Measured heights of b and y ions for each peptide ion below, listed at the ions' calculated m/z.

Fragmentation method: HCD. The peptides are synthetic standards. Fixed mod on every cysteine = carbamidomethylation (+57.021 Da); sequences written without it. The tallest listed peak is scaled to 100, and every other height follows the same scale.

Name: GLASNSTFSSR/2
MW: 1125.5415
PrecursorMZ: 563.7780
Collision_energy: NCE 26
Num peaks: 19
171.113 71 b2
175.119 4 y1
242.150 41 b3
262.151 7 y2
329.182 14 b4
349.183 21 y3
399.691 6 y7++
443.207 12 y8++
478.725 34 y9++
496.251 49 y4
530.257 6 b6
535.267 4 y10++
597.299 44 y5
631.305 2 b7
684.331 62 y6
778.373 1 b8
798.374 54 y7
885.406 100 y8
956.443 78 y9

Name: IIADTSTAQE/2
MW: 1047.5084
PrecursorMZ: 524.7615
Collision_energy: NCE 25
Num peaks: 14
148.060 100 y1
227.175 18 b2
276.119 16 y2
298.213 3 b3
347.156 4 y3
413.239 4 b4
448.204 3 y4
514.287 6 b5
535.236 2 y5
601.319 2 b6
702.367 5 b7
773.404 6 b8
822.348 6 y8
901.463 7 b9

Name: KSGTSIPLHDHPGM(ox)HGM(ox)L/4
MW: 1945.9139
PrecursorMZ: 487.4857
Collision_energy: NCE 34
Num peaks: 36
132.102 13 y1
216.134 5 b2
273.156 2 b3
279.137 10 y2
336.159 7 y3
374.203 7 b4
387.667 33 y7++
388.496 2 y10+++
391.872 1 b11+++
443.230 60 b13+++
456.197 2 y8++
458.541 26 y12+++
461.235 100 b5
473.218 8 y4
492.242 1 b14+++
513.710 4 y9++
537.928 2 b15+++
556.935 8 b16+++
574.320 47 b6
582.240 36 y10++
587.304 7 b11++
605.947 4 b17+++
606.947 1 y17+++
638.782 14 y11++
677.275 5 y6
687.308 51 y12++
737.859 2 b14++
743.850 1 y13++
774.327 15 y7
784.456 3 b8
787.366 2 y14++
911.386 4 y8
921.515 1 b9
1026.413 2 y9
1036.542 3 b10
1163.472 1 y10